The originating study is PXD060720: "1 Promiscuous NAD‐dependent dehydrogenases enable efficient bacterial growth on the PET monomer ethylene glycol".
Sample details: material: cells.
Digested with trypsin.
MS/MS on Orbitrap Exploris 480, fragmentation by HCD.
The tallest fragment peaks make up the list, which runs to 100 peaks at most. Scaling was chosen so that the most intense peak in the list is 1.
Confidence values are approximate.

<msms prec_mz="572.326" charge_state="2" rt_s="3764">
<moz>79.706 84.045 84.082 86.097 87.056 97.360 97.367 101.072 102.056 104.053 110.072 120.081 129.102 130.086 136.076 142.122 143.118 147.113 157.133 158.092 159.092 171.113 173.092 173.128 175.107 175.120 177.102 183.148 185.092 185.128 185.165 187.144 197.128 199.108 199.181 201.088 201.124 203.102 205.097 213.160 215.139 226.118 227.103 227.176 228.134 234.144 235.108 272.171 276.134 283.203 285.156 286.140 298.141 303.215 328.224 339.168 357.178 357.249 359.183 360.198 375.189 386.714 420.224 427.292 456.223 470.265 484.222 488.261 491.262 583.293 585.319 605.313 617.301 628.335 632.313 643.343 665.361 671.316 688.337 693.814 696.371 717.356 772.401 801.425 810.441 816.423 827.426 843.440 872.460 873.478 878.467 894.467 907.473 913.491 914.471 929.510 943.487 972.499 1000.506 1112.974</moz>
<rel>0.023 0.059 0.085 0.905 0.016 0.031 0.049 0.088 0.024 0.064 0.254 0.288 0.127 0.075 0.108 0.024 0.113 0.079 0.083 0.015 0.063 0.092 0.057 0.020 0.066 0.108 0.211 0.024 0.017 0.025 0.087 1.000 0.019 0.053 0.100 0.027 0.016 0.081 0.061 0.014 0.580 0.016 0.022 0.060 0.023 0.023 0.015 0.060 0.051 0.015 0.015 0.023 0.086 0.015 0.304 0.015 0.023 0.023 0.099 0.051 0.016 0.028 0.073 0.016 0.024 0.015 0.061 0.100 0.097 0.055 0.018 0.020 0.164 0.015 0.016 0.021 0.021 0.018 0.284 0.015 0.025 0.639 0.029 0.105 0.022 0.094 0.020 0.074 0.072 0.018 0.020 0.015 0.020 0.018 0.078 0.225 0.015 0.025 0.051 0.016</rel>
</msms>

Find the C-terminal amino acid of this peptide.
K, lysine.

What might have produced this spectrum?
1. TILVPEAWSK, probability 99%

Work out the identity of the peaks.
84.045	immonium E-H2O
84.082	immonium K-NH3
86.097	immonium L/I
102.056	immonium E
129.102	y1-H2O
130.086	y1-NH3
147.113	y1
159.092	immonium W
173.092	internal-EA-CO
185.165	internal-LV-CO
187.144	a2
197.128	b2-H2O
199.108	internal-PE-CO
199.181	internal-IL-CO
201.088	internal-EA
213.160	internal-LV
215.139	b2
227.103	internal-PE
227.176	internal-IL
234.144	y2
298.141	internal-PEA
328.224	b3
359.183	y6^2
420.224	y3
427.292	b4
484.222	internal-PEAW
491.262	y4
717.356	y6
816.423	y7
929.510	y8

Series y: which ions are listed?
y1, y2, y3, y4, y6, y7 and y8.

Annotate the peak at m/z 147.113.
The signal at m/z 147.113 is annotated y1: the last residue (K), charge 1+.

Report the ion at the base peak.
The annotation at m/z 187.144 is a2, which stands for the first 2 residues (TI), charge 1+, minus CO.